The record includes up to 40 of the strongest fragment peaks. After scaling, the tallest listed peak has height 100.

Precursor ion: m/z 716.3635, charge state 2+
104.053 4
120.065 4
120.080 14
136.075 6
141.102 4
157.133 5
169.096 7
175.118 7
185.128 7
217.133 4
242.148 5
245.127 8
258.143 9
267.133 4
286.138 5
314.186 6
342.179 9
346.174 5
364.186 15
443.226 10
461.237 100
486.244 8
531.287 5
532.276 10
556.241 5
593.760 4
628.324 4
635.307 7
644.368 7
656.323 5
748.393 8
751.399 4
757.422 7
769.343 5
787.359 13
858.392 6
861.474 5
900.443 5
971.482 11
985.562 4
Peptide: LAEDGGLMIAPPFT [confident]
Mods: none; Elemental formula: C65H102N14O20S; Calculated mass: 1430.7116 Da; Precursor mass error: +0.6 ppm; Matched intensity: 70%; Measured neutral mass: 1430.712 Da; Order taken from the database: L1-A2, E3-L7
Fragment annotation:
ion	m/z
imm(M)	104.053
y1	120.065
imm(F)	120.080
int AP-28	141.102
a2	157.133
int AP	169.096
b2	185.128
int PF-28	217.133
int PF	245.127
y2	267.133
int PPF	342.179
y3-18	346.174
y3	364.186
y4-18	443.226
y4	461.237
y5	532.276
a7	628.324
b7	656.323
b8-18	769.343
b8	787.359
b9	900.443
b10	971.482

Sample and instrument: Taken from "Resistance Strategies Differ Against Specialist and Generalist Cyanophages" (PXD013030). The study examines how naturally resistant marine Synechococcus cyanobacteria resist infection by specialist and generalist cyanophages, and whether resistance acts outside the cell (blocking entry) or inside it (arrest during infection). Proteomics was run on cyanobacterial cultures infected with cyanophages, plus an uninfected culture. Recorded for this sample: organism: Synechococcus; treatment: cyanophage infection. Digestion enzyme: trypsin. Spectra from Q Exactive, fragmentation method HCD.